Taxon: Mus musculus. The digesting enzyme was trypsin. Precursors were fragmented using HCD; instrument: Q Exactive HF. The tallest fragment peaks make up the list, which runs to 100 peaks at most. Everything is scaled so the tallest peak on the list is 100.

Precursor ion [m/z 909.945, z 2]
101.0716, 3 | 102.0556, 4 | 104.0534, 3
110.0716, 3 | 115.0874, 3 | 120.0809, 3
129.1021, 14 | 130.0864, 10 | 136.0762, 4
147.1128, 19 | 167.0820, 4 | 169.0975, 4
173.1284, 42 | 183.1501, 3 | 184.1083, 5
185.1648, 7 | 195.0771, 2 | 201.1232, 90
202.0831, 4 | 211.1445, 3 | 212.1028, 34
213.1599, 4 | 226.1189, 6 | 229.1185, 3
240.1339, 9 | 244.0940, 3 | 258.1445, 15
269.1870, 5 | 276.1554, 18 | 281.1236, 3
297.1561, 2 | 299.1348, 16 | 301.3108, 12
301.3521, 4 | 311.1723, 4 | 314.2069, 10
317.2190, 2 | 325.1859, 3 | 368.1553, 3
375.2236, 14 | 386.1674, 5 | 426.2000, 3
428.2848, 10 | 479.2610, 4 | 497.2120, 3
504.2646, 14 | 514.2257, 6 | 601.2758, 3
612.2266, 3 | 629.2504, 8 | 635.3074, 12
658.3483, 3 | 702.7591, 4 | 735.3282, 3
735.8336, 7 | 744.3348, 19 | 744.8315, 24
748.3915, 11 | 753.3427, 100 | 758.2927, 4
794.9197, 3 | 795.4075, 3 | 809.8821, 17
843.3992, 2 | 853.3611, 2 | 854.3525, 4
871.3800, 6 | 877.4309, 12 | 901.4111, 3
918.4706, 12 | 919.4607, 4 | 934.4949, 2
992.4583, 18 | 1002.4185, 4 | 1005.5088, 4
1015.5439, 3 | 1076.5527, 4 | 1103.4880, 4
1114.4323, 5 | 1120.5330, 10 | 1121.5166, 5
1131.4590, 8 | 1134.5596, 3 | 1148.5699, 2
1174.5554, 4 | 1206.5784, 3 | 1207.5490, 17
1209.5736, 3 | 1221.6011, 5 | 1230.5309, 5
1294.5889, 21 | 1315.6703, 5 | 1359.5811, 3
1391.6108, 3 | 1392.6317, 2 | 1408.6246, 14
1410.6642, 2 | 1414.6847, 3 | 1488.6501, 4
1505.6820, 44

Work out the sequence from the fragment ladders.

Precursor m/z = 909.945, charge = 2+, neutral mass = 1817.875 Da.

y ions: C-terminus first, starting mass water plus a proton (19.018):
y1 147.1128: +128.0950 = K
y2 276.1554: +129.0426 = E
y3 375.2236: +99.0682 = V
y4 504.2646: +129.0410 = E
y5 635.3074: +131.0428 = M
y6 748.3915: +113.0841 = L/I
y7 877.4309: +129.0394 = E
y8 992.4583: +115.0274 = D
y10 1207.5490: +215.0907 = possibly N + T, or Q + S
y11 1294.5889: +87.0399 = S
y12 1408.6246: +114.0357 = N
y13 1505.6820: +97.0574 = P
Intact peptide (MH+) less the final y ion: 313.20 = a gap, not read here

b-ion series, N-terminus onward, starting at 1.007 (a proton):
b2 201.1232: +200.1159 = possibly L/I + S, or T + V
b3 314.2069: +113.0837 = L/I

So far the sequence reads [200.1159 Da]LPNS[215.0907 Da]DELMEVEK, with masses in place of the unread parts. Read L as L or I.

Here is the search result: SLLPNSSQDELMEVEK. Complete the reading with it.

SL accounts for the 200.1159 gap (calc. 200.116).
SQ accounts for the 215.0907 gap (calc. 215.091).
Calculated mass 1817.872 Da; observed 1817.875 Da.

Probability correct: 99%
Fragment annotation:
y13++ 753.34
b2+ 201.12
y13+ 1505.68
a2+ 173.13
int(PN) 212.10
y13-NH3++ 744.83
y11+ 1294.59
y1+ 147.11
y13-H2O++ 744.33
y2+ 276.16
y8+ 992.46
y10+ 1207.55
y14++ 809.88
int(PNS) 299.13
y2-H2O+ 258.14
y4+ 504.26
y1-H2O+ 129.10
y12+ 1408.62
y3+ 375.22
y5+ 635.31
y7+ 877.43
y6+ 748.39
b3+ 314.21
y1-NH3+ 130.09
int(PNSSQD) 629.25
int(PNSSQ) 514.23
int(PNSS) 386.17
int(PN-CO) 184.11
y9-NH3+ 1103.49
y13-NH3+ 1488.65
Imm-E 102.06
int(NS) 202.08
y12-NH3+ 1391.61
Imm-M 104.05
int(QD) 244.09
Imm-Q 101.07
int(LP-CO) 183.15
int(EV) 229.12
int(LP) 211.14
int(PNS-H2O) 281.12
int(LPN) 325.19